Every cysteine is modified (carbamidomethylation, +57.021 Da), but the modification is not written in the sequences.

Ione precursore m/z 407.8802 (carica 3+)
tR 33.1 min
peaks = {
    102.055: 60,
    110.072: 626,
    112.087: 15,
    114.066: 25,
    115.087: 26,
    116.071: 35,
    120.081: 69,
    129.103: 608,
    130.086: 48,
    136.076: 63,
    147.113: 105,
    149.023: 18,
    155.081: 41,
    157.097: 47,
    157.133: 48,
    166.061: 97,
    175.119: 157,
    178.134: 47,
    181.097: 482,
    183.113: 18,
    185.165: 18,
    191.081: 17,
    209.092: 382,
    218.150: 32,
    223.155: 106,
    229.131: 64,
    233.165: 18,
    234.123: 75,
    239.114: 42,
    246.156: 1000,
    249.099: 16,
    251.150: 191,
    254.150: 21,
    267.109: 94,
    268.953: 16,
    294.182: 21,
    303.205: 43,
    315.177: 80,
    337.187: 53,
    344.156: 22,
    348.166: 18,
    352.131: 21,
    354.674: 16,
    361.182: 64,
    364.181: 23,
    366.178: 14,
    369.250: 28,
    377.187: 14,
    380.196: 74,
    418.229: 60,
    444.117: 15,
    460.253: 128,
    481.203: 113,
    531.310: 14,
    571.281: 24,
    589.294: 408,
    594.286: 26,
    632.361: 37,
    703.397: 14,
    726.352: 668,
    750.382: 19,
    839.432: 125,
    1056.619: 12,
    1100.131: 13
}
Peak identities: a1 102.055, imm H 110.072, imm R-NH3 112.087, internal GV-CO 129.103, internal PG 155.081, internal GV 157.097, y1 175.119, y3^2 181.097, b2-H2O 209.092, internal LH-CO 223.155, y2-NH3 229.131, internal HE-CO 239.114, y2 246.156, internal HE-H2O 249.099, internal LH 251.150, internal PGV 254.150, internal HE 267.109, y3-NH3 344.156, internal HEV-H2O 348.166, y6-H2O^2 354.674, y3 361.182, internal HEV 366.178, internal LHE 380.196, y4 460.253, internal HEVD 481.203, y5-H2O 571.281, y5 589.294, y6 726.352, y7 839.432
ID: EPGVLHEVDAR (confidence 0.99)
From protein: Electron transfer flavoprotein subunit beta (etfB, A0A0B7GYW9) | Protein positions: 235-245 | Measured neutral mass: 1220.619 Da | Residues the ladder does not order: E1-V4

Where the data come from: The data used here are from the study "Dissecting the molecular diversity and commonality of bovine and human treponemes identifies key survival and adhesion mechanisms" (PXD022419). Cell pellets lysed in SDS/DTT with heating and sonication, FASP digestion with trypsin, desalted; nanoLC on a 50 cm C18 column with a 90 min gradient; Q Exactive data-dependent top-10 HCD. Sample conditions: material: cell pellet. The proteins underwent trypsin digestion. Spectrometer: Q Exactive.